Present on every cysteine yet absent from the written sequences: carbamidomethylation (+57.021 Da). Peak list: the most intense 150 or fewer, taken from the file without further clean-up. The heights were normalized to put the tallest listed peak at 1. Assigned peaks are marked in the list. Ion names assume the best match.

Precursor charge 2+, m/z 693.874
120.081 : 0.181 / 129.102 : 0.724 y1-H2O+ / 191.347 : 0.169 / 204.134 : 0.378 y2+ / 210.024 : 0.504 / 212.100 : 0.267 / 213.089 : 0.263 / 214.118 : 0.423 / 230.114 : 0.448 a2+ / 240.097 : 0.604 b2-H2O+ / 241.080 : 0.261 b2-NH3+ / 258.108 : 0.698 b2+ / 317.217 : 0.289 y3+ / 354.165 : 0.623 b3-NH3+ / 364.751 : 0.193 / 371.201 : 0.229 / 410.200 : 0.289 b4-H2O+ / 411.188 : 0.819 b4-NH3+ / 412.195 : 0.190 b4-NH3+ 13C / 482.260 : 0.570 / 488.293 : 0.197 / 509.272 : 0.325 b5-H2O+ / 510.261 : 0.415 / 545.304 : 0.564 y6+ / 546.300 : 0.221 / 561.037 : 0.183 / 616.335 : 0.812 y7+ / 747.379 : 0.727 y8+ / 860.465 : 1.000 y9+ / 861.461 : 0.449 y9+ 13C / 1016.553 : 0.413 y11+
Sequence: QELGVLMAGGNLGK (firm)
Modified residues: none
Calculated monoisotopic mass: 1385.7337 Da

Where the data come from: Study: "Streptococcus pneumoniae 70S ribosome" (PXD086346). The sample was sourced from Streptococcus pneumoniae TIGR4. Recorded for this sample: strain: TIGR4; material: purified 70S ribosome; extract: in-gel trypsin digest, three gel slices. The proteins underwent trypsin digestion. Which instrument? Q Exactive HF.